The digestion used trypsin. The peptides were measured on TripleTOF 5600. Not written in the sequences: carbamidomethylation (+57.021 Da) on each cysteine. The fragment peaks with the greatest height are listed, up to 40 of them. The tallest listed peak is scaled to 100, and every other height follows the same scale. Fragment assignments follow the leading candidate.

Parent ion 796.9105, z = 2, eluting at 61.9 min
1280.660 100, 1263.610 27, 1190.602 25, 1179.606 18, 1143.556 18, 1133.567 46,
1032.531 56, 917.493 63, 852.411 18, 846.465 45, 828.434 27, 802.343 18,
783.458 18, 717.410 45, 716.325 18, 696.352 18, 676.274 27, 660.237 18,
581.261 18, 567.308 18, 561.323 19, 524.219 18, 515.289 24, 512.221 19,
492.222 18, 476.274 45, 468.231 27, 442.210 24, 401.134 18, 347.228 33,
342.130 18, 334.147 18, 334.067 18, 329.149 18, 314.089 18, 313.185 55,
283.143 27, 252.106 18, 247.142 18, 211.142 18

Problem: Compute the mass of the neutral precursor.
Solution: Subtract 1.00728 from the m/z and multiply the result by 2: 1591.806 Da.

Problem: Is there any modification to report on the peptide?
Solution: No, none to report.

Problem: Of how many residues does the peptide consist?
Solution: The peptide is 14 residues long.

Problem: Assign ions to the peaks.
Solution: 1280.660 [y11], 917.493 [y8], 1032.531 [y9], 313.185 [b3], 1133.567 [y10], 476.274 [y4], 717.410 [y6], 846.465 [y7], 347.228 [y3], 828.434 [y7-H2O], 1263.610 [y11-NH3]

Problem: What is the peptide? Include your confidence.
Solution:
  AIQFTDAEQLESLK: 0.99